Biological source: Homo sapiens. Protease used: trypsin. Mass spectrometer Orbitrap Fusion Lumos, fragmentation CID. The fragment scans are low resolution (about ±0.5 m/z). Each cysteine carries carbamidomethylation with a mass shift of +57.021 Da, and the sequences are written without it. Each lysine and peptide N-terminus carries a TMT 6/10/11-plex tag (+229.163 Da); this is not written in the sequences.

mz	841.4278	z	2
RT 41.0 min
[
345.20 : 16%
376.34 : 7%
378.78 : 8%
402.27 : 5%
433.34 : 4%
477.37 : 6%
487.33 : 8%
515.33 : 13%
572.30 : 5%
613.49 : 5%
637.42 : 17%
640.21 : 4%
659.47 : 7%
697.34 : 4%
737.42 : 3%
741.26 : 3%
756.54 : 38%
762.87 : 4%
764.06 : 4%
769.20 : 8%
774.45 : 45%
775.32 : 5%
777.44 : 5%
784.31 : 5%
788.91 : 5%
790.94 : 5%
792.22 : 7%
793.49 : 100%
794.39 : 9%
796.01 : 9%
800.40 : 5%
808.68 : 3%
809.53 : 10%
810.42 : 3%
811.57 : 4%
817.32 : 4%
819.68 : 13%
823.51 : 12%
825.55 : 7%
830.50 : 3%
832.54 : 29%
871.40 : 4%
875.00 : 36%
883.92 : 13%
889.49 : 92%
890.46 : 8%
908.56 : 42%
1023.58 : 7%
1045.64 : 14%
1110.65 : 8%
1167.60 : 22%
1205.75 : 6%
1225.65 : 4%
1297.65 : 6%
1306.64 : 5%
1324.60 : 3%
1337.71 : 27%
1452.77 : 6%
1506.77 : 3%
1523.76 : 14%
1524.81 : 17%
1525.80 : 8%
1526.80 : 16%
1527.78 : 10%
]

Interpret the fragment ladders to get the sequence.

The neutral mass is 1680.841 Da for the 2+ precursor at m/z 841.4278.

Take water plus a proton (19.018) as the start and read the y series from the C-terminus:
y1 376.34: +357.32 = K(+229.16)
y2 477.37: +101.03 = T
y3 637.42: +160.05 = C(+57.02)
y? 793.49: +156.07 = possibly R, or G + V
y? 908.56: +115.07 = D
y? 1023.58: +115.02 = D
y? 1110.65: +87.07 = S
y? 1167.60: +56.95 = G
y? 1337.71: +170.11 = possibly A + V, or G + L/I
Difference between MH+ and the last y ion: 344.14 = D with the terminal +229.16

b ladder, read from the N-terminal end, beginning with a proton (1.007):
b1 345.20: +344.19 = D with the terminal +229.16
b2 402.27: +57.07 = G
b3 515.33: +113.06 = L/I
b4 572.30: +56.97 = G
b5 659.47: +87.17 = S
b6 774.45: +114.98 = D
b7 889.49: +115.04 = D
b? 1045.64: +156.15 = possibly R, or G + V
b? 1306.64: +261.00 = possibly C(+57.02) + T, or F + N, or M(+15.99) + N
The last b ion falls 357.20 short of MH+ minus water, which corresponds to K(+229.16)

What the steps support is DGLGSDD(156.15 Da)CTK; they leave the rest open. L stands for leucine or isoleucine, which have the same mass.

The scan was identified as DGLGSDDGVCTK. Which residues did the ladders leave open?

- GV: calculated 156.090, observed 156.15
Total: 1680.839 Da calculated, 1680.841 Da from the precursor.

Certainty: 0.99
Fragment ions: {"y1": 376.34, "y2": 477.37, "y3": 637.42, "y5": 793.49, "y6": 908.56, "y7": 1023.58, "y8": 1110.65, "y9": 1167.60, "y11": 1337.71, "b1": 345.20, "b2": 402.27, "b3": 515.33, "b4": 572.30, "b5": 659.47, "b6": 774.45, "b7": 889.49, "b9": 1045.64, "b11": 1306.64, "b7-H2O": 871.40, "a3": 487.33, "precursor-H2O++": 832.54, "b6 13C": 775.32, "y5 13C": 794.39, "b7 13C": 890.46}